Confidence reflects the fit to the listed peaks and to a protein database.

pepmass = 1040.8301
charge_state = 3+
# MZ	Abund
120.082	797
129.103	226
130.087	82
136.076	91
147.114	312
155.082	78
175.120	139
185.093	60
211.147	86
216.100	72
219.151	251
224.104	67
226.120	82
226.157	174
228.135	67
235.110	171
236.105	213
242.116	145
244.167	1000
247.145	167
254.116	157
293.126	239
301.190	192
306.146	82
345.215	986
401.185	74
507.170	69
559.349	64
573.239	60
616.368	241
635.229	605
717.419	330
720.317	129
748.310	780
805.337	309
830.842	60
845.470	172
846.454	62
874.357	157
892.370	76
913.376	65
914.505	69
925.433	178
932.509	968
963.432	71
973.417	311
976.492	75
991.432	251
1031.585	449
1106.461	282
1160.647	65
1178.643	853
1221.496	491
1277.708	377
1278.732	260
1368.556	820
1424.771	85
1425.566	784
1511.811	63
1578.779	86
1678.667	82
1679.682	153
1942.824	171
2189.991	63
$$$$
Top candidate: C[+39.9949]PEHQIGSVDDFGPSSFVFVSQTGTLTPK
Match probability: 70%
Also possible: other (prob. 30%)
Ion assignments: y1 +K (147.114) | y2 +P (244.167) | y3 +T (345.215) | y5 +TL (559.349) | y6 +G (616.368) | y7 +T (717.419) | y8 +Q (845.470) | y9 +S (932.509) | y10 +V (1031.585) | y11 +F (1178.643) | y12 +V (1277.708) | y13 +F (1424.771) | y14 +S (1511.811) | b4 (507.170) | b5 +Q (635.229) | b6 +I (748.310) | b7 +G (805.337) | b8 +S (892.370) | b9 +V (991.432) | b10 +D (1106.461) | b11 +D (1221.496) | b12 +F (1368.556) | b13 +G (1425.566) | b18 (1942.824) | y1-H2O (129.103) | y1-NH3 (130.087) | y2-H2O (226.157) | y9-H2O (914.505) | y11-H2O (1160.647) | b8-H2O (874.357) | b9-H2O (973.417) | b16-H2O (1678.667) | b16-NH3 (1679.682) | b17-H2O(2+) (913.376) | a6 (720.317) | internal GP (155.082) | internal PS (185.093) | internal SQ (216.100) | internal FV-CO (219.151) | internal GPS-H2O (224.104) | internal SF (235.110) | internal GPS (242.116) | internal FV (247.145) | Imm-F (120.082)

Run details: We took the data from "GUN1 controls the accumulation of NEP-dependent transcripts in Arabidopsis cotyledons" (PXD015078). Sample origin: Arabidopsis thaliana. Recorded for this sample: strain: Col-0; genotype: wild type; material: seedlings (cotyledons); treatment: none (no lincomycin); time: 6 days after sowing; extract: soluble protein fraction. The enzyme used for digestion was trypsin. Acquisition was done on Q Exactive.